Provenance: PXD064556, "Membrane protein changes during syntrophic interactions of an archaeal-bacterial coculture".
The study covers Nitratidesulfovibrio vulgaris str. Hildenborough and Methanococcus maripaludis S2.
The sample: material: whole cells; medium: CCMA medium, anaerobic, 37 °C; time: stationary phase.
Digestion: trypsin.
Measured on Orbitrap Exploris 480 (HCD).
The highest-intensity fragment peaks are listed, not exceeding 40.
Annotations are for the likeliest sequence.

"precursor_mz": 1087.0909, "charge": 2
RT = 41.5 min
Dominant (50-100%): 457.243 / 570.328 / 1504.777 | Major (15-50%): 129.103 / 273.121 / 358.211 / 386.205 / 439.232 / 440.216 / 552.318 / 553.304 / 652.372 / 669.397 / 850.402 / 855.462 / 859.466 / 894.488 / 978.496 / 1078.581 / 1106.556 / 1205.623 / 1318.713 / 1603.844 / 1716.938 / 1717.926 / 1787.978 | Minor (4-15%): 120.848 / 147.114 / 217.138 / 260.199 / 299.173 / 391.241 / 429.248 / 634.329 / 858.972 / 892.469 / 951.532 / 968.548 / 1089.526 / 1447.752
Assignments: {"y_1 +K": 147.114, "y_2 +L": 260.199, "y_3 +M": 391.241, "y_5 +NE": 634.329, "y_7 +SE": 850.402, "y_8 +K": 978.496, "y_9 +Q": 1106.556, "y_10 +V": 1205.623, "y_11 +L": 1318.713, "y_12 +E": 1447.752, "y_13 +G": 1504.777, "y_14 +V": 1603.844, "y_15 +L": 1716.938, "y_15(2+)": 858.972, "y_16 +A": 1787.978, "y_16(2+)": 894.488, "b_3 +SAN": 273.121, "b_4 +I": 386.205, "b_5 +A": 457.243, "b_6 +L": 570.328, "b_7 +V": 669.397, "b_9 +GE": 855.462, "b_10 +L": 968.548, "y_1-H2O": 129.103, "y_9-NH3": 1089.526, "b_5-H2O": 439.232, "b_5-NH3": 440.216, "b_6-H2O": 552.318, "b_6-NH3": 553.304, "b_7-NH3": 652.372, "a_4": 358.211, "a_5": 429.248, "prec-NH3(2+)": 1078.581, "internal-ANI": 299.173, "y_15(2+) iso1": 859.466}
First choice: SANIALVGELVQKSENEMLK (99%)
Elemental formula: C93H161N25O32S
Explained intensity: 93%
Backbone bonds with an ion: 15 of 19
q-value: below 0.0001
Observed mass: 2172.167 Da